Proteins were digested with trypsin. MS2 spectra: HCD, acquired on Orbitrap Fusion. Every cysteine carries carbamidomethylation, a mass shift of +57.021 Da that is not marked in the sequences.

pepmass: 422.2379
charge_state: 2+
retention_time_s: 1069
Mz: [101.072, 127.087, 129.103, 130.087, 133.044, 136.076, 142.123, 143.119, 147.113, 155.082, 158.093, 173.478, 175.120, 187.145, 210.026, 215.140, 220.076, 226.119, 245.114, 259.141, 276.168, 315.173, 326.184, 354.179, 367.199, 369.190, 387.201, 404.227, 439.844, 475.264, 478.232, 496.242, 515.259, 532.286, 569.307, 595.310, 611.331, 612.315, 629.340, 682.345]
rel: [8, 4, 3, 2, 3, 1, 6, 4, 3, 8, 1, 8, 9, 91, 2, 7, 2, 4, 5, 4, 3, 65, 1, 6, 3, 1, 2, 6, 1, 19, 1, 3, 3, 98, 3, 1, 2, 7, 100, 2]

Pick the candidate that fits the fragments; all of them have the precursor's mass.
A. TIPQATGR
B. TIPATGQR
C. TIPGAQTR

Select C (TIPGAQTR). How many b and y ions does each candidate match? 6 for A, 5 for B and 8 for C.

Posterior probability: 0.99
Fragment matches: 629.340 [y6] | 532.286 [y5] | 187.145 [a2] | 315.173 [y6++] | 475.264 [y4] | 175.120 [y1] | 155.082 [int(PG)] | 101.072 [Q immonium] | 612.315 [y6-NH3] | 215.140 [b2] | 354.179 [int(PGAQ)] | 404.227 [y3] | 127.087 [int(PG-CO)] | 259.141 [y2-NH3] | 226.119 [int(PGA)] | 276.168 [y2] | 515.259 [y5-NH3] | 611.331 [y6-H2O] | 387.201 [y3-NH3] | 158.093 [y1-NH3]